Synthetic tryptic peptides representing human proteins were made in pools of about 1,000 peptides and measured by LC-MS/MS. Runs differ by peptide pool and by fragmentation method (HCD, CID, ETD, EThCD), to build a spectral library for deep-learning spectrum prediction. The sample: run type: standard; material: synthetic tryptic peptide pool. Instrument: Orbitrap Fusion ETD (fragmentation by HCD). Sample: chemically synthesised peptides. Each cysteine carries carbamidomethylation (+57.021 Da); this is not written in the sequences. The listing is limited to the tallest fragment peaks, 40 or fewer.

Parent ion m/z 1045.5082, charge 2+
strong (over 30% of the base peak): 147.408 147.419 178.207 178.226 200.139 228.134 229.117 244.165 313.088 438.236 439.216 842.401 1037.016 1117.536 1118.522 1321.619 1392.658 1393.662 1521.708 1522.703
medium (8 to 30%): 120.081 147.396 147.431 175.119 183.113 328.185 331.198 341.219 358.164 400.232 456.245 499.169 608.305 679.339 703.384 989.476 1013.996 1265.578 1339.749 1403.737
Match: QVLDLEAGFGAFYANYSPK
P(correct): 0.90
Modified residues: none
Calculated monoisotopic mass: 2089.0157 Da
Intensity explained: 64%
Backbone bonds with an ion: 13 of 18
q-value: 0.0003
Precursor neutral mass: 2089.002 Da
Order not fixed by the main ion series: Q1-V2, G8-F9, G10-A11, N15-Y16, P18-K19
Peak labels:
y2 +PK	244.165
y3 +S	331.198
y5 +NY	608.305
y6 +A	679.339
y7 +Y	842.401
y8 +F	989.476
y10 +GA	1117.536
y12 +GF	1321.619
y13 +A	1392.658
y14 +E	1521.708
b2 +QV	228.134
b3 +L	341.219
b4 +D	456.245
b4-H2O	438.236
b4-NH3	439.216
b13-H2O	1393.662
a2	200.139
internal-LD	229.117
internal-VLD	328.185
internal-DLE	358.164
immonium F	120.081
y10 iso1	1118.522
y14 iso1	1522.703